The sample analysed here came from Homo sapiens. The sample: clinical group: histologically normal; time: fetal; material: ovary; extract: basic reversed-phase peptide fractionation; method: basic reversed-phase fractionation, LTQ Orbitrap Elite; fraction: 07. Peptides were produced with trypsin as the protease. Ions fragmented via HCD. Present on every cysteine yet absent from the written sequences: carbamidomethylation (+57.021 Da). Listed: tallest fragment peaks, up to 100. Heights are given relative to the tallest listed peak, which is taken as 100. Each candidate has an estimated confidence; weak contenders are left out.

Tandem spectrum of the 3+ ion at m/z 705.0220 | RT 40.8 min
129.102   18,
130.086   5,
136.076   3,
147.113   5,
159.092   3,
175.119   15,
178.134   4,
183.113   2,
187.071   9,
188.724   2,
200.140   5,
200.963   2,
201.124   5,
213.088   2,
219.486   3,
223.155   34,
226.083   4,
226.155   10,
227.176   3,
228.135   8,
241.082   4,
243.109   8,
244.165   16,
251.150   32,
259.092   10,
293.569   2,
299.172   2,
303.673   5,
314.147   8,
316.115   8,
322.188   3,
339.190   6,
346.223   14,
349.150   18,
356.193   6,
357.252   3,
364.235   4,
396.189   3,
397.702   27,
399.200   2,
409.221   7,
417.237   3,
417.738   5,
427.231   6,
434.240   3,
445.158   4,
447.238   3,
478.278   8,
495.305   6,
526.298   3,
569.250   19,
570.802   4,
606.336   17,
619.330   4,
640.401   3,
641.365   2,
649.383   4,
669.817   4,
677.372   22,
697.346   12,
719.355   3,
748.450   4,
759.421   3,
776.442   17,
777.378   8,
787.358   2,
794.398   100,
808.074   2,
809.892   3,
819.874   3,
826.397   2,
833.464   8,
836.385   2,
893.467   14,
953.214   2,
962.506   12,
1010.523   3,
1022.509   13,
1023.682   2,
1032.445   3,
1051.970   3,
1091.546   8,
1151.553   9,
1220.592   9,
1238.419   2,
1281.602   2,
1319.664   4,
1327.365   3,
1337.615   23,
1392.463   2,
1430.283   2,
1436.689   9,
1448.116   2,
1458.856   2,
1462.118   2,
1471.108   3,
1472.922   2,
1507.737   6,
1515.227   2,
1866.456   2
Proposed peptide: HLLNQAVGEEEVPKCSFR (0.99)
Mods: only the fixed ones | Elemental formula: C91H145N27O29S | Theoretical neutral mass: 2112.0422 Da | Precursor mass error: +0.9 ppm | Bonds covered: 16 of 17 | Protein match: Nuclear speckle splicing regulatory protein 1 (NSRP1, Q9H0G5) | Location: 186-203 | Observed mass: 2112.044 Da | Order not fixed by the main ion series: H1-L2
Ion assignments:
mz,ion
175.119,y(1)+
187.071,internal-GE
200.140,internal-LN-CO
223.155,a(2)+
226.155,internal-PK
227.176,internal-LL
228.135,internal-LN
241.082,internal-EE-H2O
243.109,internal-NQ
251.150,b(2)+
259.092,internal-EE
299.172,internal-QAV
303.673,b(5)++
314.147,internal-NQA
316.115,internal-GEE
322.188,y(2)+
339.190,b(6)++
346.223,b(3)-H2O+
356.193,internal-LNQ
364.235,b(3)+
397.702,y(6)++
409.221,y(3)+
417.237,b(8)++
427.231,internal-LNQA
445.158,internal-GEEE
447.238,y(7)++
478.278,b(4)+
569.250,y(4)+
606.336,b(5)+
649.383,a(6)+
677.372,b(6)+
697.346,y(5)+
748.450,a(7)+
759.421,b(7)-NH3+
776.442,b(7)+
777.378,y(6)-NH3+
794.398,y(6)+
833.464,b(8)+
893.467,y(7)+
962.506,b(9)+
1022.509,y(8)+
1091.546,b(10)+
1151.553,y(9)+
1220.592,b(11)+
1319.664,b(12)+
1337.615,y(11)+
1436.689,y(12)+